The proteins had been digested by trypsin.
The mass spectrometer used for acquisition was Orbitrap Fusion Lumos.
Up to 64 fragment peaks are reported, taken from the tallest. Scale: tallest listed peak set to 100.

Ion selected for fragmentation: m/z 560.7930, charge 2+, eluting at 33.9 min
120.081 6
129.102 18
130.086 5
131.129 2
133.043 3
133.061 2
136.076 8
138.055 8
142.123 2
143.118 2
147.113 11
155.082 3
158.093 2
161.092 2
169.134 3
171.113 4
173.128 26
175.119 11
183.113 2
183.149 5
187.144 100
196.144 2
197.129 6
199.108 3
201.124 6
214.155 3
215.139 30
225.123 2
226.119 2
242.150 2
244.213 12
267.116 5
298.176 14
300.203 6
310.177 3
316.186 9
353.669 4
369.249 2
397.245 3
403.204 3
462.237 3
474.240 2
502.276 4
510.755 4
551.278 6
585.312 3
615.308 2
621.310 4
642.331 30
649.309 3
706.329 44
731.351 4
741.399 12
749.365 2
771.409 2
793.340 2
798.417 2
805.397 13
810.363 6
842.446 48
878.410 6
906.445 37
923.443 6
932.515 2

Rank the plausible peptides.
TITVGM(+15.99)NNVR
P(correct): 0.99
Competing matches: none in contention

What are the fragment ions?
175.119 (y1), 502.276 (y4), 649.309 (y5), 706.329 (y6), 353.669 (y6²⁺), 805.397 (y7), 403.204 (y7²⁺), 906.445 (y8), 215.139 (b2), 316.186 (b3), 158.093 (y1-NH3), 585.312 (y5-CH4SO), 642.331 (y6-CH4SO), 741.399 (y7-CH4SO), 842.446 (y8-CH4SO), 197.129 (b2-H2O), 298.176 (b3-H2O), 397.245 (b4-H2O), 187.144 (a2), 173.128 (TV-CO internal), 183.113 (TV-H2O internal), 201.124 (TV internal)

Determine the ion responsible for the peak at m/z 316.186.
The peak at m/z 316.186 comes from b3, that is, the first 3 residues (TIT), charge 1+.

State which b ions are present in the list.
b2 and b3.

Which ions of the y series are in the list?
y1, y4, y5, y6, y7 and y8.

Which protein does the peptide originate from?
Translation initiation factor eIF2B subunit delta (EHI_042980, C4M666), residues 274 to 283.